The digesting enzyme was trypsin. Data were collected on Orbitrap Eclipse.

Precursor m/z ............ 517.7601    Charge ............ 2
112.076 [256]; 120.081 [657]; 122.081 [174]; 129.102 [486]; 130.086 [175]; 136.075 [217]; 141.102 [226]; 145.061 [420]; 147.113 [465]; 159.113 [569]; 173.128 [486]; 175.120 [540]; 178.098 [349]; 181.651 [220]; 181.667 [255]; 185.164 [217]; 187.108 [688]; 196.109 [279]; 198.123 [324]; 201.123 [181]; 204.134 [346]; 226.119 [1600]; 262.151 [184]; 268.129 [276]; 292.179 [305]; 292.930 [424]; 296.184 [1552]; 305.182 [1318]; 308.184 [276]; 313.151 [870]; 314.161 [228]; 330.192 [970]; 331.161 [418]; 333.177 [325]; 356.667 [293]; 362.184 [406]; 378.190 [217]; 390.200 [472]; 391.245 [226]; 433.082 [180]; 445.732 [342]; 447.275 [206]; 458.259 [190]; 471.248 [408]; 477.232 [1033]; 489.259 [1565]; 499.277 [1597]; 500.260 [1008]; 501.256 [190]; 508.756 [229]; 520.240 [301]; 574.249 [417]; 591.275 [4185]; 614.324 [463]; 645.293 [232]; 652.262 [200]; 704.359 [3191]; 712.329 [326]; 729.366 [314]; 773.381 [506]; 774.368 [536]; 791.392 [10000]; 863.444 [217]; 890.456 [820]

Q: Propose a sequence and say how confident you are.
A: GSVSINSGGEK, 99%

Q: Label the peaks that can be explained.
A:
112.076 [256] unassigned; 120.081 [657] unassigned; 122.081 [174] unassigned; 129.102 [486] y1-H2O; 130.086 [175] y1-NH3; 136.075 [217] unassigned; 141.102 [226] unassigned; 145.061 [420] b2; 147.113 [465] y1; 159.113 [569] int SV-CO; 173.128 [486] int SI-CO; 175.120 [540] unassigned; 178.098 [349] unassigned; 181.651 [220] unassigned; 181.667 [255] unassigned; 185.164 [217] unassigned; 187.108 [688] int SV; 196.109 [279] unassigned; 198.123 [324] unassigned; 201.123 [181] int SI; 204.134 [346] unassigned; 226.119 [1600] b3-H2O; 262.151 [184] unassigned; 268.129 [276] unassigned; 292.179 [305] unassigned; 292.930 [424] unassigned; 296.184 [1552] unassigned; 305.182 [1318] unassigned; 308.184 [276] unassigned; 313.151 [870] b4-H2O; 314.161 [228] unassigned; 330.192 [970] unassigned; 331.161 [418] b4; 333.177 [325] y3; 356.667 [293] unassigned; 362.184 [406] unassigned; 378.190 [217] unassigned; 390.200 [472] y4; 391.245 [226] unassigned; 433.082 [180] unassigned; 445.732 [342] y9^2; 447.275 [206] unassigned; 458.259 [190] unassigned; 471.248 [408] unassigned; 477.232 [1033] y5; 489.259 [1565] unassigned; 499.277 [1597] unassigned; 500.260 [1008] unassigned; 501.256 [190] unassigned; 508.756 [229] precursor-H2O^2; 520.240 [301] unassigned; 574.249 [417] y6-NH3; 591.275 [4185] y6; 614.324 [463] unassigned; 645.293 [232] unassigned; 652.262 [200] unassigned; 704.359 [3191] y7; 712.329 [326] unassigned; 729.366 [314] unassigned; 773.381 [506] y8-H2O; 774.368 [536] y8-NH3; 791.392 [10000] y8; 863.444 [217] unassigned; 890.456 [820] y9